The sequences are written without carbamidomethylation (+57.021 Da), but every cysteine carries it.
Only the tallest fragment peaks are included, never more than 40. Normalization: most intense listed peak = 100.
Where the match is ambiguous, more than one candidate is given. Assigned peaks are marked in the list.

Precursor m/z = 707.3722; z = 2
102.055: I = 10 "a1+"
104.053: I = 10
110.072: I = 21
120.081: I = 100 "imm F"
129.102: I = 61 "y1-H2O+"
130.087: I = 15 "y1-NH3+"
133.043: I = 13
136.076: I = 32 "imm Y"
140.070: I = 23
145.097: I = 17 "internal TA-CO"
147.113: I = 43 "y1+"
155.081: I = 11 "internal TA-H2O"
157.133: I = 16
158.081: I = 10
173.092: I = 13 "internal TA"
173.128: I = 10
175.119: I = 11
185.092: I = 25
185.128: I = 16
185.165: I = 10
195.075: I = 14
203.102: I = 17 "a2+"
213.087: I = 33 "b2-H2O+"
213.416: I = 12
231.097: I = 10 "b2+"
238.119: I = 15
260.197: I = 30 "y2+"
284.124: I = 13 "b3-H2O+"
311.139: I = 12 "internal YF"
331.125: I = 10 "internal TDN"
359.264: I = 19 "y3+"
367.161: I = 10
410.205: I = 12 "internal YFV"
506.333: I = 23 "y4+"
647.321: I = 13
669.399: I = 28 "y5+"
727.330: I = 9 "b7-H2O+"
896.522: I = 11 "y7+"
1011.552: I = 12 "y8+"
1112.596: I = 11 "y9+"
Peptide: ETATDNIYFVLK
Probability: 90%
Molecular formula: C65H100N14O21 | Calculated monoisotopic mass: 1412.7187 Da | Mass error: +7.8 ppm | Bond coverage: 9 of 11 | Protein match: Uncharacterized protein (DPMN_162629, A0A9D4ERV6) | Organism: Dreissena polymorpha | Observed mass: 1412.730 Da | Residues whose order the peaks leave open: E1-T2, N6-I7

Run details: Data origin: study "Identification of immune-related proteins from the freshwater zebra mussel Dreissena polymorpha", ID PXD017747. This sample is of Dreissena polymorpha origin. The protease used was trypsin. Instrument for these spectra: Q Exactive HF.